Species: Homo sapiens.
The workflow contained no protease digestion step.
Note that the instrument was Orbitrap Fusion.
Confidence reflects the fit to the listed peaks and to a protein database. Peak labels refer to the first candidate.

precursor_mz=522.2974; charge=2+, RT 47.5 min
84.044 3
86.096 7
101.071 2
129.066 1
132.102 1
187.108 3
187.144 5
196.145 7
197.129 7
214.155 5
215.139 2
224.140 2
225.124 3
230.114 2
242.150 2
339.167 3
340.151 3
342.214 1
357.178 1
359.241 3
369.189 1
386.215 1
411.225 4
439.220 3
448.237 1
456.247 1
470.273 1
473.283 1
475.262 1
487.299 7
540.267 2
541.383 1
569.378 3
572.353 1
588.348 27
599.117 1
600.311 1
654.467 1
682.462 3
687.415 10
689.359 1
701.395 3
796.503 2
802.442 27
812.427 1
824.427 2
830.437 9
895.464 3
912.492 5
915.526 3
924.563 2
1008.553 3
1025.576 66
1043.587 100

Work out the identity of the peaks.
1043.587 p+ | 588.348 y5+ | 802.442 y7+ | 687.415 y6+ | 86.096 Imm-L/I | 487.299 y4+ | 912.492 b8+ | 214.155 a2+ | 84.044 Imm-Q-NH3 | 915.526 y8+ | 359.241 y3+ | 340.151 b3-NH3+ | 439.220 b4-NH3+ | 225.124 b2-NH3+ | 339.167 b3-H2O+ | 895.464 b8-NH3+ | 101.071 a1+ | 224.140 b2-H2O+ | 824.427 b7-NH3+ | 540.267 b5-NH3+ | 242.150 b2+ | 386.215 internal-TQR | 132.102 y1+ | 470.273 y4-NH3+ | 448.237 b8-NH3++ | 456.247 b4+ | 357.178 b3+ | 342.214 y3-NH3+

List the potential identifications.
1) QLDVTQRAL	99%
Likely co-fragmented peptide: RVLTVINQT [z=2] - 569.378 b5+ | 682.462 b6+ | 796.503 b7+ | 924.563 b8+